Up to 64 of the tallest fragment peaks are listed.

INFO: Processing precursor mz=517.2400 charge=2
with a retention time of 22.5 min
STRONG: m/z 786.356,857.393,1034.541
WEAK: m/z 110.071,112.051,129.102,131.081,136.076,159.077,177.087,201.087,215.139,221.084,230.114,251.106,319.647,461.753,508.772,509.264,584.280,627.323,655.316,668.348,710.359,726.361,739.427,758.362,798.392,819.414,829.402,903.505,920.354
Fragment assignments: {"177.087": "y2", "584.280": "b5", "655.316": "b6", "786.356": "b7", "857.393": "b8", "159.077": "y2-H2O", "230.114": "y3-H2O", "319.647": "b6-NH3²⁺", "627.323": "a6", "758.362": "a7", "829.402": "a8"}
Matches:
1. SPRDQAMASA (prob. 90%)
Mods: none | Calculated mass: 1032.4658 Da | Mass error: -0.4 ppm | Share of listed intensity explained: 30% | Bond coverage: 4 of 9 | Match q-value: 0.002 | Protein match: Zinc finger protein with KRAB and SCAN domains 1 (ZKSCAN1, P17029) | Measured neutral mass: 1032.465 Da | Order not shown by the fragments: S1-Q5, S9-A10

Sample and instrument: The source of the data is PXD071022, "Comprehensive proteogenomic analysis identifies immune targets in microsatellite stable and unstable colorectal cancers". The sample was sourced from Homo sapiens. Recorded for this sample: material: primary tumor tissue (large intestine); clinical group: mucinous adenocarcinoma; extract: HLA class I peptides (W6/32 immunoprecipitation). Protease: none. The experiment used Orbitrap Ascend as its mass spectrometer.